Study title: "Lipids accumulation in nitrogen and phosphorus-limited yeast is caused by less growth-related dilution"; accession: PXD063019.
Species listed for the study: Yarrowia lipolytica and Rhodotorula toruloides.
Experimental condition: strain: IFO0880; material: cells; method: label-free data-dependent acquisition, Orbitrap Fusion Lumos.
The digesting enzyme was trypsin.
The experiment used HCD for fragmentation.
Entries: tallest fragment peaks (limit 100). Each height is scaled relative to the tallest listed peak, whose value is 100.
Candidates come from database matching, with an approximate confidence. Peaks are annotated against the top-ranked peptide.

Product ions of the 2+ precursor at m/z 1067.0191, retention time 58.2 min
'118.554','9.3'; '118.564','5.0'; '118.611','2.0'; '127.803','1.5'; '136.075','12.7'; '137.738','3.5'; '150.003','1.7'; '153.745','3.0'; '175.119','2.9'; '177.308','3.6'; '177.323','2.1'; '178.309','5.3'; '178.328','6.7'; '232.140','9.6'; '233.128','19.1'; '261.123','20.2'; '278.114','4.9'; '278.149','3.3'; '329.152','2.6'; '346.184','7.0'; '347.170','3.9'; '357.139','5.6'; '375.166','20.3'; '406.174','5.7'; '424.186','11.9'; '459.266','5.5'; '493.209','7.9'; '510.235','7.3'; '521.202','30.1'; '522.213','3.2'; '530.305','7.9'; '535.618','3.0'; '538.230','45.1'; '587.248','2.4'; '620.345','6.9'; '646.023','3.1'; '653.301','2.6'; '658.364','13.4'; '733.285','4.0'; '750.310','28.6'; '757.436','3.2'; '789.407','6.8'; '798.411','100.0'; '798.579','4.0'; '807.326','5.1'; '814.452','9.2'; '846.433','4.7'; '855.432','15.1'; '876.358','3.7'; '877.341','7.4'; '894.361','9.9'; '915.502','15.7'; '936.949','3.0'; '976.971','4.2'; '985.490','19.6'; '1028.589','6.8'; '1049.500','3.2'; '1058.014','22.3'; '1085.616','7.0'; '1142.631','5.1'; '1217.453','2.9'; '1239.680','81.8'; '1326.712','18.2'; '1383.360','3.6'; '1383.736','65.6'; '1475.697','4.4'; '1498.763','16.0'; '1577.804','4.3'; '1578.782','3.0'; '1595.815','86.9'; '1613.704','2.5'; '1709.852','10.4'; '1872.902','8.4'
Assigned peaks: 175.119 y1; 232.140 y2; 346.184 y3; 459.266 y4; 530.305 y5; 658.364 y6; 757.436 y7; 814.452 y8; 915.502 y9; 1028.589 y10; 1085.616 y11; 1142.631 y12; 1239.680 y13; 620.345 y13(2+); 1326.712 y14; 1383.736 y15; 1498.763 y16; 1595.815 y17; 798.411 y17(2+); 1709.852 y18; 855.432 y18(2+); 985.490 y20(2+); 261.123 b2; 424.186 b3; 538.230 b4; 750.310 b6; 807.326 b7; 894.361 b8; 1577.804 y17-18; 1578.782 y17-17; 789.407 y17-18(2+); 846.433 y18-18(2+); 976.971 y20-17(2+); 406.174 b3-18; 521.202 b4-17; 733.285 b6-17; 876.358 b8-18; 877.341 b8-17; 233.128 a2; 510.235 a4; 1058.014 precursor-18(2+); 278.114 int YN; 357.139 int PN(+0.98)GS; 375.166 int PYN; 587.248 int PYNPN(+0.98); 136.075 immonium Y
Sequence: YPYNPN(+0.98)GSPGGITGVQALNGR
Estimated confidence: almost certain, 99%
Modifications: deamidation on N6; Formula: C93H141N27O31; Precursor mass error: -2.4 ppm; Matched intensity: 88%; Order not fixed by the main ion series: none